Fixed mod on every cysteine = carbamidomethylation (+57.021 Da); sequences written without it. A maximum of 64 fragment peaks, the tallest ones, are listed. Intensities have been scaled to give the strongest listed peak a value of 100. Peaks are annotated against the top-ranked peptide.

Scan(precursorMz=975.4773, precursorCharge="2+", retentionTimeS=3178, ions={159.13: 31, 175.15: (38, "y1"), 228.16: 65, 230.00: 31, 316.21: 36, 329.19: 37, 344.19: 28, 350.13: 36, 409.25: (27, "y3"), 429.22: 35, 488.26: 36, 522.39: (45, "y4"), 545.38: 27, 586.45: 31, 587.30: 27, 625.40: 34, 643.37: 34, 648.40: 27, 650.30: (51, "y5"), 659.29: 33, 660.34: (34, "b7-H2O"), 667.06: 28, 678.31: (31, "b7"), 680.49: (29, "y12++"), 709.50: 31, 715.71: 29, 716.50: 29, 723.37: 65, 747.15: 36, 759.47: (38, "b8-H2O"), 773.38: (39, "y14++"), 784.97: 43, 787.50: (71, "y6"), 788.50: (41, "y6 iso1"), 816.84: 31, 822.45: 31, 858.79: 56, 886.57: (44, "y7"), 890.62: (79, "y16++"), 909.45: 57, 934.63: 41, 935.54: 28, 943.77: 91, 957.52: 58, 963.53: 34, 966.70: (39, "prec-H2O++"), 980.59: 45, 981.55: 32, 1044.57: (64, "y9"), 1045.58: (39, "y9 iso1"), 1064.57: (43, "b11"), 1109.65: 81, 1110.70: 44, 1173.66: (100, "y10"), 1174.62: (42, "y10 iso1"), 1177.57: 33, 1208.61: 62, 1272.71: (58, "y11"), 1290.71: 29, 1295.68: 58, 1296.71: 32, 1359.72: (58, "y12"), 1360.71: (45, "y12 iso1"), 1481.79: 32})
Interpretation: GIFSDASVEASVHQLM(ox)SR
Reliability: very strong, 99%
Mods: oxidation on M16 | Molecular formula: C82H132N24O29S | Calculated mass: 1948.9313 Da | Mass error: +4.5 ppm | Cleavages seen: 12 of 17 | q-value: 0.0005 | From protein: NAD-specific glutamate dehydrogenase (Tb09.160.4310, Q38EX6) | Protein positions: 42-59 | Organism: Trypanosoma brucei | Order not shown by the fragments: G1-I2, F3-S4, D5-A6, A10-S11, M16-S17

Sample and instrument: This sample is of Trypanosoma brucei origin. The peptides result from digestion with trypsin. Instrument used: Orbitrap Fusion Lumos. Fragmentation used: HCD. Fragment masses are of low resolution, good to about 0.5 m/z.